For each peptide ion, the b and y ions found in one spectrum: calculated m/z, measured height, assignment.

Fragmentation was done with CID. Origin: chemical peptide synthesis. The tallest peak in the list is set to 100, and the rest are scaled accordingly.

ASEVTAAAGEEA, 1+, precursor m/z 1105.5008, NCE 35
387.187;2 <b4>
476.199;2 <y5>
547.236;14 <y6>
559.272;4 <b6>
618.273;8 <y7>
630.309;22 <b7>
701.346;36 <b8>
719.321;13 <y8>
758.368;11 <b9>
818.389;3 <y9>
887.411;82 <b10>
947.432;3 <y10>
1016.453;100 <b11>

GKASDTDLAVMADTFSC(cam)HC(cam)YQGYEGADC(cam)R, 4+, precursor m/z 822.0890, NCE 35
261.110;2 <y4++>
280.637;1 <b6++>
335.150;33 <y2>
338.151;2 <b7++>
354.142;2 <y6++>
394.693;2 <b8++>
430.211;5 <b9++>
435.674;5 <y7++>
450.177;12 <y3>
459.220;6 <b5>
464.185;11 <y8++>
479.746;5 <b10++>
521.214;13 <y4>
528.214;9 <y9++>
545.266;11 <b11++>
559.206;9 <y13+++>
560.267;9 <b6>
578.235;100 <y5>
580.784;18 <b12++>
588.217;7 <y14+++>
609.746;4 <y10++>
636.614;5 <b18+++>
637.240;13 <y15+++>
638.298;11 <b13++>
670.922;10 <y16+++>
675.294;15 <b7>
688.822;12 <b14++>
689.761;35 <y11++>
707.278;77 <y6>
709.265;28 <y17+++>
732.944;13 <y18+++>
744.312;23 <b20+++>
758.291;24 <y12++>
762.356;32 <b15++>
776.624;29 <y19+++>
786.998;40 <b21+++>
788.378;18 <b8>
805.872;55 <b16++>
809.647;23 <y20+++>
833.326;6 <y21+++>
838.306;9 <y13++>
859.416;22 <b9>
860.359;60 <b23+++>
870.341;15 <y7>
871.020;16 <y22+++>
881.822;23 <y14++>
885.887;11 <b17++>
903.374;51 <b24+++>
909.363;12 <y23+++>
922.381;29 <b25+++>
927.362;48 <y8>
943.045;11 <y24+++>
954.417;23 <b18++>
955.356;34 <y15++>
958.484;30 <b10>
981.388;11 <y25+++>
984.402;21 <b27+++>
1005.880;68 <y16++>
1010.398;7 <y26+++>
1034.432;33 <b19++>
1037.746;16 <b28+++>
1055.421;51 <y9>
1063.393;26 <y17++>
1076.776;13 <y28+++>
1089.525;18 <b11>
1098.912;32 <y18++>
1115.964;18 <b20++>
1160.562;17 <b12>
1164.432;24 <y19++>
1179.993;50 <b21++>
1208.504;54 <b22++>
1213.966;6 <y20++>
1218.484;1 <y10>
1249.485;4 <y21++>
1275.589;4 <b13>
1290.035;16 <b23++>
1383.068;1 <b25++>

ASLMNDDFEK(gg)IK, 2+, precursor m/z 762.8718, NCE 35
260.197;8 <y2>
272.160;9 <b3>
403.201;11 <b4>
447.240;2 <y6++>
502.335;32 <y3>
504.753;4 <y7++>
517.244;10 <b5>
561.775;12 <y8++>
627.295;61 <y9++>
631.377;31 <y4>
632.271;24 <b6>
633.277;8 <b10++>
683.837;63 <y10++>
689.819;4 <b11++>
727.353;36 <y11++>
747.298;14 <b7>
778.446;26 <y5>
893.473;36 <y6>
894.366;20 <b8>
1008.500;51 <y7>
1023.409;9 <b9>
1122.543;100 <y8>
1253.583;32 <y9>
1265.547;15 <b10>
1366.667;2 <y10>
1378.631;28 <b11>

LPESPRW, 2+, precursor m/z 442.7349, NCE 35
205.097;11 <y1>
211.144;6 <b2>
273.145;4 <y4++>
340.187;6 <b3>
340.690;1 <b6++>
386.193;100 <y6++>
427.219;17 <b4>
458.251;4 <y3>
545.283;89 <y4>
674.326;18 <y5>
680.373;4 <b6>
771.378;6 <y6>

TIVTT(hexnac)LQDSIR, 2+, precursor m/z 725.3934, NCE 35
215.139;17 <b2>
288.203;9 <y2>
314.207;28 <b3>
375.235;15 <y3>
415.255;16 <b4>
490.262;37 <y4>
568.793;1 <y8++>
618.321;100 <y5>
674.870;2 <y10++>
731.405;41 <y6>
832.466;31 <b6>
960.525;7 <b7>
1035.532;7 <y7>
1075.552;3 <b8>
1136.579;22 <y8>
1235.648;17 <y9>
1275.668;2 <b10>

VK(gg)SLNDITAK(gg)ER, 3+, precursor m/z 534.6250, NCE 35
175.119;5 <y1>
215.126;1 <b3++>
273.653;2 <y3++>
304.162;12 <y2>
309.172;7 <y4++>
342.214;7 <b2>
359.696;32 <y5++>
386.203;19 <b6++>
416.238;17 <y6++>
429.246;27 <b3>
442.745;14 <b7++>
473.751;5 <y7++>
493.269;34 <b8++>
528.788;21 <b9++>
542.330;3 <b4>
546.299;27 <y3>
587.315;5 <y9++>
617.337;39 <y4>
630.831;10 <y10++>
649.857;13 <b10++>
656.373;8 <b5>
714.378;7 <b11++>
718.384;100 <y5>
771.400;56 <b6>
831.468;7 <y6>
884.484;15 <b7>
985.531;2 <b8>
1056.568;2 <b9>